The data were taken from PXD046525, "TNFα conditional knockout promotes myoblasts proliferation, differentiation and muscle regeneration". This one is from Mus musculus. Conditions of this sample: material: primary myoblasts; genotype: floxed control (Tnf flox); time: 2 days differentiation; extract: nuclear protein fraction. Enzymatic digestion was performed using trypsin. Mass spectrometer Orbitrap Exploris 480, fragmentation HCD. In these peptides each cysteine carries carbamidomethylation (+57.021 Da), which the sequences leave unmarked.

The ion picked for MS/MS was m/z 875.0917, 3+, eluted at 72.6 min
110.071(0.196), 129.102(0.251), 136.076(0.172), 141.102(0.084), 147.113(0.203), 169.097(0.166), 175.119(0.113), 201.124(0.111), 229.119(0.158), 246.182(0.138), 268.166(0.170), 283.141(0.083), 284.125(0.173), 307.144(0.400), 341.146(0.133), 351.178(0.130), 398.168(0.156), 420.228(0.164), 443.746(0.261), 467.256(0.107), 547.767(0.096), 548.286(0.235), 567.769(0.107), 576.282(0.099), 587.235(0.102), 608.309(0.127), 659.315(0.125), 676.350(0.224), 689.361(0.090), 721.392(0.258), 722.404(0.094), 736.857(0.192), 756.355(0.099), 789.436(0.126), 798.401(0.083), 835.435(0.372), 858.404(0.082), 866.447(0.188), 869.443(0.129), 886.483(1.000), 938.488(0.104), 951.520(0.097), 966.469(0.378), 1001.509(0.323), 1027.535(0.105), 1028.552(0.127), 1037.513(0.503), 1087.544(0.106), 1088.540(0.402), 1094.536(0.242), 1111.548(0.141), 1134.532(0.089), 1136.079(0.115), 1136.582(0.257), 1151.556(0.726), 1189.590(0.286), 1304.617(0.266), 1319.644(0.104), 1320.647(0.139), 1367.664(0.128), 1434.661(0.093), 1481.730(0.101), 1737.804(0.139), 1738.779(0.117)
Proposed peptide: DIIEHLNMAGGPADTSDPLQQICK
Estimated confidence: 0.99
Modified residues: only the fixed ones
Molecular formula: C110H179N31O39S2
Cleavages seen: 19 of 23
Source protein: Nuclear pore glycoprotein p62 (Nup62, Q63850)
Protein positions: 457-480
Species: Mus musculus
Order taken from the database: D1-I2, I3-H5, P12-A13
Explained peaks:
110.071  Imm-H
129.102  y1-H2O
141.102  internal-PA-CO
147.113  y1
169.097  internal-PA
201.124  a2
229.119  b2
283.141  internal-AGGP
284.125  internal-PAD
307.144  y2
341.146  internal-GPAD
420.228  y3
443.746  y7 2+
547.767  b10 2+
548.286  y4
567.769  b11-NH3 2+
576.282  b11 2+
587.235  internal-PADTSD
608.309  b5
659.315  y5-NH3
676.350  y5
721.392  b6
736.857  y13 2+
756.355  y14-H2O 2+
789.436  y6
835.435  b7
869.443  y7-NH3
886.483  y7
966.469  b8
1001.509  y8
1037.513  b9
1088.540  y9
1094.536  b10
1134.532  b11-NH3
1151.556  b11
1189.590  y10
1304.617  y11
1319.644  b13
1320.647  b13 M+1
1434.661  b14
1737.804  b17